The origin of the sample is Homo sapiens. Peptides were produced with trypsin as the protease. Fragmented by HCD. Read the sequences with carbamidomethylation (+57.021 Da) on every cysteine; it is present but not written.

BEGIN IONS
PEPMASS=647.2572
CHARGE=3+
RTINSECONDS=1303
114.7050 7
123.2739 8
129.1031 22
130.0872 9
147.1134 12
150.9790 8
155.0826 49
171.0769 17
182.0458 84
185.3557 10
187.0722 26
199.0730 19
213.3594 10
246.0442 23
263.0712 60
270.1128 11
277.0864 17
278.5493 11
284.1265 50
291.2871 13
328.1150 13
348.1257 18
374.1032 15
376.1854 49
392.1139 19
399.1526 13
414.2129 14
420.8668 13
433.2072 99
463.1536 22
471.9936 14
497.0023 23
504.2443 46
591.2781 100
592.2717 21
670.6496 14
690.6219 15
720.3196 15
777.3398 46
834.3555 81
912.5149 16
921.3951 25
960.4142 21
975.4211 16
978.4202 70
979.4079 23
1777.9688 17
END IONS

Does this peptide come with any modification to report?
Yes. The peptide carries the following: oxidation on M2.

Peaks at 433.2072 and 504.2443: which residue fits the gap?
Delta = 71.0371; match: alanine (A) (residue mass 71.0371).

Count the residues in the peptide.
21 residues long.

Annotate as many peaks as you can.
591.28 y7; 433.21 y5; 834.36 y10; 978.42 y12; 263.07 b2; 284.13 int EPG; 376.19 y4; 155.08 int PG; 777.34 y9; 504.24 y6; 187.07 int GE; 921.40 y11; 463.15 b4; 129.10 y1-18; 960.41 y12-18; 392.11 b3; 199.07 b2-64; 348.13 int M[Oxidation]EA; 277.09 int M[Oxidation]E; 720.32 y8; 374.10 b3-18; 328.12 b3-64; 399.15 b4-64; 147.11 y1; 130.09 y1-17

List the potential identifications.
DM[Oxidation]EASEPGEGSGGESAGGGDK
How sure: near certain